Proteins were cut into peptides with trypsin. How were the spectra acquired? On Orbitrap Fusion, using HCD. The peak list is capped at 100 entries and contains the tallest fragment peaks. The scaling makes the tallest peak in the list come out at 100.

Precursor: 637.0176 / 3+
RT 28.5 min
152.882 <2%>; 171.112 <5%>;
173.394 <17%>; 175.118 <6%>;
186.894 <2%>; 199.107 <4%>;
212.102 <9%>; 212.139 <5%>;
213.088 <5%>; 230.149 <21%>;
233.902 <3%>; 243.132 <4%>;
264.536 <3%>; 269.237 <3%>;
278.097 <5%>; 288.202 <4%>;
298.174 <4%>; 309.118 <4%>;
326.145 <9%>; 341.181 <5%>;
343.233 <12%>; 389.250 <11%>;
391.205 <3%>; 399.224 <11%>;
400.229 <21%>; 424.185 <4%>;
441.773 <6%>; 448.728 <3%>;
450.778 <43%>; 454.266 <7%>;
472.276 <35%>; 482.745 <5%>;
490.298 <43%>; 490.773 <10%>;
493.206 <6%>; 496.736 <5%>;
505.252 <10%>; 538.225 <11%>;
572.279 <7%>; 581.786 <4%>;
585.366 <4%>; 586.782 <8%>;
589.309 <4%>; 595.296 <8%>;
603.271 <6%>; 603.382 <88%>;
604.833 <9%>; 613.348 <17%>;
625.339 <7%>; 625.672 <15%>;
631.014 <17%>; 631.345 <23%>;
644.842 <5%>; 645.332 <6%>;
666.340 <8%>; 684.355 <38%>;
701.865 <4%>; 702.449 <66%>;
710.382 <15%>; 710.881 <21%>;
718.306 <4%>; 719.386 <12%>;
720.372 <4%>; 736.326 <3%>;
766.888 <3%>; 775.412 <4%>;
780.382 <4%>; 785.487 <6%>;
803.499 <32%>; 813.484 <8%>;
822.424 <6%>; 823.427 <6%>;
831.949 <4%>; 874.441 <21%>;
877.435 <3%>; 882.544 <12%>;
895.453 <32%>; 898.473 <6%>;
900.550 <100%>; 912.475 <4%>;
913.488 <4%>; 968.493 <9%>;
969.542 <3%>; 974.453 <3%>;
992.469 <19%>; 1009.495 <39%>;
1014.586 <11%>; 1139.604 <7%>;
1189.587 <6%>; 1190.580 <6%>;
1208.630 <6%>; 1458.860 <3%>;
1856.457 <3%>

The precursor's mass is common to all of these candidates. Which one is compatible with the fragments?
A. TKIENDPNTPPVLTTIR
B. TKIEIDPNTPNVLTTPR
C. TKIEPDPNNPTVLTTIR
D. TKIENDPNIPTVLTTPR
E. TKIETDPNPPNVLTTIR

TKIEPDPNNPTVLTTIR, candidate C. Per candidate, the matched b and y ions number 11 for A, 7 for B, 21 for C, 5 for D and 11 for E.

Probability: 99%
What each peak is: int PT-CO = 171.112, y1 = 175.118, int PT = 199.107, int PN = 212.102, b2-H2O = 212.139, int PD = 213.088, b2 = 230.149, int IE = 243.132, y2 = 288.202, int PTV = 298.174, int PNN = 326.145, b3 = 343.233, y3 = 389.250, b7^2 = 391.205, int PDPN = 424.185, y8-H2O^2 = 441.773, y8^2 = 450.778, b4-H2O = 454.266, b4 = 472.276, y4 = 490.298, b9-NH3^2 = 496.736, b9^2 = 505.252, int PDPNN = 538.225, y5-H2O = 585.366, b11-H2O^2 = 595.296, y5 = 603.382, y11-NH3^2 = 604.833, y11^2 = 613.348, p-H2O^3 = 631.014, p-NH3^3 = 631.345, b6-H2O = 666.340, b6 = 684.355, b13-NH3^2 = 701.865, y6 = 702.449, b13^2 = 710.382, y13-NH3^2 = 710.881, y13^2 = 719.386, y7-H2O = 785.487, y7 = 803.499, b8-H2O = 877.435, y8-H2O = 882.544, b8 = 895.453, y8 = 900.550, b9-NH3 = 992.469, b9 = 1009.495, y9 = 1014.586, b11-H2O = 1189.587, b11-NH3 = 1190.580